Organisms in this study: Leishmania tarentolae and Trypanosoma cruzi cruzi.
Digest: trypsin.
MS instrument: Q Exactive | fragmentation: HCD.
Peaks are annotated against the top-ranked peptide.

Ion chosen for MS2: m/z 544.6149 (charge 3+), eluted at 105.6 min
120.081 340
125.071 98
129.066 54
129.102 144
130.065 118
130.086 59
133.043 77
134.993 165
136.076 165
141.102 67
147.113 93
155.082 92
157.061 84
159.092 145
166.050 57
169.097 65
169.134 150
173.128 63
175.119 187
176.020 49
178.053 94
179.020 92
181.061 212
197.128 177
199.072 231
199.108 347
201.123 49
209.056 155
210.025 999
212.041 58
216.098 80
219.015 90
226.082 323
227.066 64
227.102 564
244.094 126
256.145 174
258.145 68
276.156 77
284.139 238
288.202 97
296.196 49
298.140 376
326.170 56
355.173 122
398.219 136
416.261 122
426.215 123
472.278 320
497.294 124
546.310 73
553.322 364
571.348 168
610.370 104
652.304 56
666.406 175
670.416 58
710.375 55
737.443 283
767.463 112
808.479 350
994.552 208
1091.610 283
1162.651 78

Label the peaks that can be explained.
[(175.12, "y1 +R"), (288.20, "y2 +L"), (416.26, "y3 +Q"), (553.32, "y4 +H"), (666.41, "y5 +L"), (737.44, "y6 +A"), (808.48, "y7 +A"), (994.55, "y8 +W"), (1091.61, "y9 +P"), (546.31, "y9++"), (1162.65, "y10 +A"), (244.09, "b2 +EN"), (226.08, "b2-H2O"), (227.07, "b2-NH3"), (216.10, "a2"), (298.14, "internal-PEA"), (426.22, "internal-APWA"), (159.09, "W immonium")]

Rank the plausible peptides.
{"ENPEAPWAALHQLR": "very strong"}
Probably mixed in: LFHVIPGTPVVPVEK (3+, m/z 544.66): y1 147.11, y2 276.16, b3 398.22, y4 472.28, y5 571.35, b5 610.37, y6 670.42, y7 767.46